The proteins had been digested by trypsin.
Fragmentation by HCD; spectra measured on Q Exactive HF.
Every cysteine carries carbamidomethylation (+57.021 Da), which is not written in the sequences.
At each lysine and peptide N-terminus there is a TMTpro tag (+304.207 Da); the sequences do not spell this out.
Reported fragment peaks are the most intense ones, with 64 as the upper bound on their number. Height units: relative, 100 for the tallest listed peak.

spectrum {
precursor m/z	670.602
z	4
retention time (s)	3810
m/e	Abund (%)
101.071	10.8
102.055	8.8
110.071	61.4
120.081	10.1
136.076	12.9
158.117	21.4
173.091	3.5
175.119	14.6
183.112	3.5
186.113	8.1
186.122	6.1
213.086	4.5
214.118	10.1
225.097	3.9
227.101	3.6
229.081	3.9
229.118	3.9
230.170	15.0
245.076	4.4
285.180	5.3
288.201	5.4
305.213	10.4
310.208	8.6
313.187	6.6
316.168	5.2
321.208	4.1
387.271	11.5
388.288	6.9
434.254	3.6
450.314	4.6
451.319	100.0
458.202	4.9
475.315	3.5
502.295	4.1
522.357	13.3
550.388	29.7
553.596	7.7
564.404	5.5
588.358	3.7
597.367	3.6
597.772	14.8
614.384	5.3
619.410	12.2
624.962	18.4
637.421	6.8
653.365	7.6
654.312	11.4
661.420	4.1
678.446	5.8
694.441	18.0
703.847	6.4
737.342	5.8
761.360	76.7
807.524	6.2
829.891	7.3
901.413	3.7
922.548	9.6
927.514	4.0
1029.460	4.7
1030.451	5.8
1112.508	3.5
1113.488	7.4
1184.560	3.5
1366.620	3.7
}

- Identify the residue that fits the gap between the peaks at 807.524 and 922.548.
  The peaks are 115.024 apart, matching aspartate (D) with residue mass 115.027.

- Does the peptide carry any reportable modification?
  No.

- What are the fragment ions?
  imm(E) at 102.055, imm(H) at 110.071, internal-DL at 229.118, whole tag at 305.213, y3-H2O++ at 310.208, b1+ at 434.254, y1+ at 451.319, y2+ at 550.388, b11+++ at 553.596, b7++ at 597.772, y3-H2O+ at 619.410, b13+++ at 624.962, y3+ at 637.421, b8++ at 654.312, y4+ at 694.441, b9++ at 703.847, b10++ at 761.360, y5+ at 807.524, b11++ at 829.891, y6+ at 922.548

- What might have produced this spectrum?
  1. ECVRDDDLVDHVDLGSVK [99%]